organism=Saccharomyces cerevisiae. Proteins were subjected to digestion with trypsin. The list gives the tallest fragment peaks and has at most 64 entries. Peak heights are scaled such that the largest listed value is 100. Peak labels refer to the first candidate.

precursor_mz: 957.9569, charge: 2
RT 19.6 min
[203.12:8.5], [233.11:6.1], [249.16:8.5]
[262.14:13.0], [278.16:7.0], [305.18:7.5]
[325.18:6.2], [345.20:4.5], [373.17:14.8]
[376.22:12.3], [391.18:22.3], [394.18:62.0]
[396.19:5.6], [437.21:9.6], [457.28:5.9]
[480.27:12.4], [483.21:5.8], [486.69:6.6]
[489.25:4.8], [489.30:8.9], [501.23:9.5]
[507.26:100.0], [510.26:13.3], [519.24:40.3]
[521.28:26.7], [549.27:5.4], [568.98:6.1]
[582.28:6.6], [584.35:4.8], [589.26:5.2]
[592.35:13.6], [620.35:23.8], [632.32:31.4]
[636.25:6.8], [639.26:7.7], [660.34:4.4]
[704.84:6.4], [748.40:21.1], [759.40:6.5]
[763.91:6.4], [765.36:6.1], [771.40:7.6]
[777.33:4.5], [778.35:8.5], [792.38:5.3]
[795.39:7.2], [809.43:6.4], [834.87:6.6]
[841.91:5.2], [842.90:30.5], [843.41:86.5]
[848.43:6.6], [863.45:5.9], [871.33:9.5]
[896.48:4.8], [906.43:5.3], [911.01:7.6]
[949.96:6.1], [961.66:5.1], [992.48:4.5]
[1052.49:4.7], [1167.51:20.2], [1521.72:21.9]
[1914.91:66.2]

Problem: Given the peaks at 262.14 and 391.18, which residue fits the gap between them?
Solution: Measured gap 129.04 versus residue mass 129.04: a match to glutamate (E).

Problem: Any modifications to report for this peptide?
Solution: Nope.

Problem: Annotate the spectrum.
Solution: 262.14 y2 +DK; 391.18 y3 +E; 519.24 y4 +Q; 632.32 y5 +L; 795.39 y6 +Y; 1052.49 y8 +EQ; 1167.51 y9 +D; 704.84 y11++ +LQ; 1521.72 y12 +L; 842.90 y13++ +Y; 394.18 b3 +MVY; 507.26 b4 +L; 620.35 b5 +L; 748.40 b6 +Q; 863.45 b7 +D; 992.48 b8 +E; 373.17 y3-H2O; 501.23 y4-H2O; 778.35 y6-NH3; 906.43 y7-NH3; 489.25 b4-H2O; 203.12 a2; 592.35 a5; 1914.91 parent; 376.22 int VYL

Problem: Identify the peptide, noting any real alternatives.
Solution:
1) MVYLLQDEQYLQEDK	confident

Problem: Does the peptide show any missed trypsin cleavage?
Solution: Zero missed sites.

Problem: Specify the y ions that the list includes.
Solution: y2, y3, y4, y5, y6, y8, y9, y11, y12 and y13.

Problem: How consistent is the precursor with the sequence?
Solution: That is an error of -4.6 ppm, since the calculated m/z is 957.9613.

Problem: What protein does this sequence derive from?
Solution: Low affinity vacuolar monovalent cation/H(+) antiporter (VNX1, P42839), residues 297 to 311.